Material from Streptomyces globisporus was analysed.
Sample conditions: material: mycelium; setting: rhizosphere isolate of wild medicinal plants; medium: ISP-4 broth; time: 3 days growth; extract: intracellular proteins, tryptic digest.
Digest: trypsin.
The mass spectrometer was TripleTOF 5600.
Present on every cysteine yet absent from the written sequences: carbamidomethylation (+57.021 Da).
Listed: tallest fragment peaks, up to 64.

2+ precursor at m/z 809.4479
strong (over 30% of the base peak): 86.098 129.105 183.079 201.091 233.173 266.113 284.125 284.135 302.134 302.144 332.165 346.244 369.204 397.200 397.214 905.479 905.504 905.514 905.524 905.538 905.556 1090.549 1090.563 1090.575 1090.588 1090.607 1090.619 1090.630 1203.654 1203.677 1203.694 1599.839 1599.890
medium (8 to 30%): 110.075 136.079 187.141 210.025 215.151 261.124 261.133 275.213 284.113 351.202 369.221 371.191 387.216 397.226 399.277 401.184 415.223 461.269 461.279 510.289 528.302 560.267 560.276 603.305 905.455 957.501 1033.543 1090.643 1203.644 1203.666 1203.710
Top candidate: EATLLGQPYALDAKK (very high)
Elemental formula: C73H120N18O23 | Error: +2.4 ppm | Bond coverage: 8 of 14 | Residues the ladder does not order: E1-A2, G6-Q7, P8-L11
Fragment assignments:
86.098  L/I immonium
183.079  b2-H2O
201.091  b2
275.213  y2
284.125  b3-H2O
302.134  b3
346.244  y3
371.191  internal ALDA
397.214  b4-H2O
415.223  b4
461.269  y4
510.289  b5-H2O
528.302  b5
560.276  internal PYALD
905.514  y8
1090.588  y10
1203.677  y11